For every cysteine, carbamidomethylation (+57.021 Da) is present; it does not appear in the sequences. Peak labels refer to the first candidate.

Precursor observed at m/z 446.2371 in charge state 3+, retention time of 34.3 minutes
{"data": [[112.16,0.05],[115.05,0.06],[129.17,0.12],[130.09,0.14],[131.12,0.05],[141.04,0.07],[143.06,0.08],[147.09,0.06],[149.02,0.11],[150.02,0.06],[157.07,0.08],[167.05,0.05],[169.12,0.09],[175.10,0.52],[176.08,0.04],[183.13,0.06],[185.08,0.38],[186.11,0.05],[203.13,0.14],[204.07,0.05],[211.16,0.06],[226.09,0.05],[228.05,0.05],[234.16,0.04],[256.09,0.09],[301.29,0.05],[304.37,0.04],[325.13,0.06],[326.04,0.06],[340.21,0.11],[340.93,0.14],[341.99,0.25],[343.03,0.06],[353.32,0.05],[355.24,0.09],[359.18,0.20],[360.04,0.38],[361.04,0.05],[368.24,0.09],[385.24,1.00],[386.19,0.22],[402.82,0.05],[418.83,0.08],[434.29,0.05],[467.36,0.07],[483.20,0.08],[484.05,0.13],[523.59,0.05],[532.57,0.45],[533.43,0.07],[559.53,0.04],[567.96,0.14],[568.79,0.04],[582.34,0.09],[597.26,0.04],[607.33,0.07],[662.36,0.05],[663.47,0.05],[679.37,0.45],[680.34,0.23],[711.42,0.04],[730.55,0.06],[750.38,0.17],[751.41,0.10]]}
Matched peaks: y3 = 385.24; y1 = 175.10; y9++ = 532.57; b2-H2O = 185.08; y3 13C = 386.19; y10++ = 567.96; b2 = 203.13; y8++ = 484.05; y3-NH3 = 368.24; y9+++ = 355.24; b3-H2O = 256.09; y7++ = 434.29; y6 = 711.42; y5 = 597.26
Rank 1: DSAPVRNPDPLR (prob. 99%)
PTMs: none
Mass error: -0.0 ppm
Bonds covered: 8 of 11
Protein match: Microtubule-associated protein (Map4, A0A0G2JFH2)
Protein's organism: Mus musculus
Observed mass: 1335.689 Da

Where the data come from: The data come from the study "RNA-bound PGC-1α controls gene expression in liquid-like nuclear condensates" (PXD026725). In terms of species, the sample is from Mus musculus. Protease: trypsin. The fragment scans are low resolution (about ±0.5 m/z).